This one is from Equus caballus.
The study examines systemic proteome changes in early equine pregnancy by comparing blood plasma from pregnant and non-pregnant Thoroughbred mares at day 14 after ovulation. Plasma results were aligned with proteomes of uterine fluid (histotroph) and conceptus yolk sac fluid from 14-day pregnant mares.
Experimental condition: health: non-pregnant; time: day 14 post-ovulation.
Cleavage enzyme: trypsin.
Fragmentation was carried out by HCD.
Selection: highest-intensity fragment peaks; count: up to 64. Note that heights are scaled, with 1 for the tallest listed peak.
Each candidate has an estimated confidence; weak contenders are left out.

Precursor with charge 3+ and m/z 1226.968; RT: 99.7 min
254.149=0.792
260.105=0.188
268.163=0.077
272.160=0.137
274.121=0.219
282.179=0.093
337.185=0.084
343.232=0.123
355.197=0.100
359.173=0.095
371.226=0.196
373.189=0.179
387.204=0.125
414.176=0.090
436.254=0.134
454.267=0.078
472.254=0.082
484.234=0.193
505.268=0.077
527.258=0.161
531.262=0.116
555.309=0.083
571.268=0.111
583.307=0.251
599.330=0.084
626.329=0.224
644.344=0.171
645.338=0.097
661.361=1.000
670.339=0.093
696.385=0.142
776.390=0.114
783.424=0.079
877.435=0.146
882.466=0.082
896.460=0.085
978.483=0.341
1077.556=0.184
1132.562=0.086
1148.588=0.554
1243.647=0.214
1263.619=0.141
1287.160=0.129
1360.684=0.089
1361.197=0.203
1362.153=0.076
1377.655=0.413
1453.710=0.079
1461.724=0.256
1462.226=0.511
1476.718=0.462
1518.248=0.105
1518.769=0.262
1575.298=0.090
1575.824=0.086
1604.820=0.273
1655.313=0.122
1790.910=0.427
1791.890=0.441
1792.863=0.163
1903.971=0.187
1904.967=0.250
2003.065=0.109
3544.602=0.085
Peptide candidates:
1. ATVVC(cam)LISDFSPSGLEVIWKVNDAVTTDGVQTTR (prob. 90%)
Theoretical neutral mass: 3677.8611 Da | Share of listed intensity explained: 74% | Bonds covered: 22 of 33 | Observed mass: 3677.882 Da | Order not fixed by the main ion series: A1-V3, S8-D9, P12-S13, G14-E16, V21-N22, G29-V30, Q31-R34
Annotated peaks: 254.15 is b3-H2O+; 260.11 is internal VC(cam); 272.16 is b3+; 274.12 is internal C(cam)L; 343.23 is a4+; 355.20 is internal PSGL; 359.17 is internal VVC(cam); 371.23 is b4+; 373.19 is internal VC(cam)L; 387.20 is internal C(cam)LI; 472.25 is internal VVC(cam)L; 505.27 is y4+; 531.26 is b5+; 583.31 is internal PSGLEV; 626.33 is b6-H2O+; 644.34 is b6+; 661.36 is y6+; 776.39 is y7+; 877.44 is y8+; 978.48 is y9+; 1077.56 is y10+; 1148.59 is y11+; 1243.65 is y23++; 1263.62 is y12+; 1287.16 is y24++; 1360.68 is y25++; 1361.20 is y25++ iso1; 1377.66 is b13+; 1461.72 is y27++; 1462.23 is y27++ iso1; 1476.72 is y14+; 1518.25 is y28++; 1604.82 is y15+; 1790.91 is y16+; 1903.97 is y17+; 1904.97 is y17+ iso1; 2003.07 is y18+